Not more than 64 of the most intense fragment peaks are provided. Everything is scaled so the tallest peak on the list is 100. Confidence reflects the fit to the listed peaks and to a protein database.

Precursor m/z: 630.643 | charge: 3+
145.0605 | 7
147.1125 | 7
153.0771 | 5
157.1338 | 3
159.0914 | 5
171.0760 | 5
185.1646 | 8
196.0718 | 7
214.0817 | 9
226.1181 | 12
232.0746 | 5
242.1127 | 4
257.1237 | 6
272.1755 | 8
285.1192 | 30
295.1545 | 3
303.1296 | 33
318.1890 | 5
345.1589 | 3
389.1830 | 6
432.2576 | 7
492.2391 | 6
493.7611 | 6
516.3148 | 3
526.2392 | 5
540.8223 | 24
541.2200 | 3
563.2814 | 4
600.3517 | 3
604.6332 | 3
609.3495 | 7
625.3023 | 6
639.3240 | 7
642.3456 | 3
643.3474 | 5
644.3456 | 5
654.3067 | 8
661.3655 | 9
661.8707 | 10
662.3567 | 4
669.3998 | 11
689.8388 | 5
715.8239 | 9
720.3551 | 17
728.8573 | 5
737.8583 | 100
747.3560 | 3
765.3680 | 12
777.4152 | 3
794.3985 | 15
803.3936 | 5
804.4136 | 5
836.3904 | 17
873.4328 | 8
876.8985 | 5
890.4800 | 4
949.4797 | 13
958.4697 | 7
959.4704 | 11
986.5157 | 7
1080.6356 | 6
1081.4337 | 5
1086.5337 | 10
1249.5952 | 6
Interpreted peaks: 145.0605 -> b1+, 214.0817 -> b2-H2O+, 226.1181 -> internal PQ, 285.1192 -> b3-H2O+, 303.1296 -> b3+, 389.1830 -> internal PQY, 432.2576 -> y4+, 526.2392 -> internal PQYH, 563.2814 -> b10++, 625.3023 -> y11++, 639.3240 -> internal PQYHL, 728.8573 -> y13-H2O++, 737.8583 -> y13++, 794.3985 -> y14++, 836.3904 -> y8+, 873.4328 -> y16++, 949.4797 -> y9+, 1086.5337 -> y10+, 1249.5952 -> y11+
Peptide call: [+43.0058]-TSAIPQYHLAMSDGSIR
Conf.: very high, 99%
PTMs: carbamylation on the N-terminus
Theoretical neutral mass: 1888.9101 Da
Matched intensity: 51%
Backbone bonds with an ion: 9 of 16
Organism: Homo sapiens
Order not shown by the fragments: S2-A3, P5-Q6, M11-D13, G14-R17

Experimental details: Organism of origin: Homo sapiens. enzyme=trypsin. Acquired with HCD fragmentation.